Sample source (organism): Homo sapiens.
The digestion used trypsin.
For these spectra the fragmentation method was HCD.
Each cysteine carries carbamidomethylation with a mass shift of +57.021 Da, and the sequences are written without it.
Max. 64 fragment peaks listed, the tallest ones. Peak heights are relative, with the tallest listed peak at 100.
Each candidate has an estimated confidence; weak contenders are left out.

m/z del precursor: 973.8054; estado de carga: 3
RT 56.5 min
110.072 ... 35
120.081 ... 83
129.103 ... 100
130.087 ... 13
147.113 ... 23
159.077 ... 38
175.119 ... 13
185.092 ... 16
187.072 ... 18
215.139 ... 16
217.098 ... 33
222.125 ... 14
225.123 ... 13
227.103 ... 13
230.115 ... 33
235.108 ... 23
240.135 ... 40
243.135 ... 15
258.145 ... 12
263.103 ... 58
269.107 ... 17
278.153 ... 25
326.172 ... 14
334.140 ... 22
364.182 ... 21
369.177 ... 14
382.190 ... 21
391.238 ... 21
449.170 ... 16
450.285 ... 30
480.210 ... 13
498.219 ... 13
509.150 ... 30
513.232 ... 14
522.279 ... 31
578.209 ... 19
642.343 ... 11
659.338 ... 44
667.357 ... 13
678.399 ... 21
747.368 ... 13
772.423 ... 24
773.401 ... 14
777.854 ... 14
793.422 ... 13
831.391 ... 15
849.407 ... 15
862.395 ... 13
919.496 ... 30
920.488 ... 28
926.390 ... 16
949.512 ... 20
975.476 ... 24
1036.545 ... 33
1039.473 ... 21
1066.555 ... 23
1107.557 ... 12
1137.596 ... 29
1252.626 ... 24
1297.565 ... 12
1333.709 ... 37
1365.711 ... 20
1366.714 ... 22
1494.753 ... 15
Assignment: FDADEKGYIEEKELDAFFLHMLMK
Confidence: near certain
Alternatives: n/a
Modifications: none
Matched intensity: 65%
Bond coverage: 20 of 23
Protein: Secretagogin (SCGN, O76038)
Residues: 24-47
Organism: Homo sapiens
Residues whose order the peaks leave open: F1-D2, G7-Y8
Assignments: y1 +K = 147.113; y2 +M = 278.153; y3 +L = 391.238; y4 +M = 522.279; y5 +H = 659.338; y6 +L = 772.423; y7 +F = 919.496; y8 +F = 1066.555; y9 +A = 1137.596; y10 +D = 1252.626; y11 +L = 1365.711; y12 +E = 1494.753; y18++ = 1107.557; b2 +FD = 263.103; b3 +A = 334.140; b4 +D = 449.170; b5 +E = 578.209; b8 +KGY = 926.390; b9 +I = 1039.473; b11 +EE = 1297.565; b13++ +KE = 777.854; y1-H2O = 129.103; y1-NH3 = 130.087; a2 = 235.108; DA-CO internal = 159.077; DA internal = 187.072; IE-CO internal = 215.139; IE-H2O internal = 225.123; EK-H2O internal = 240.135; IE internal = 243.135; EK internal = 258.145; HM internal = 269.107; LHM internal = 382.190; HMLM internal = 513.232; immonium H = 110.072; immonium F = 120.081; y11 isotope = 1366.714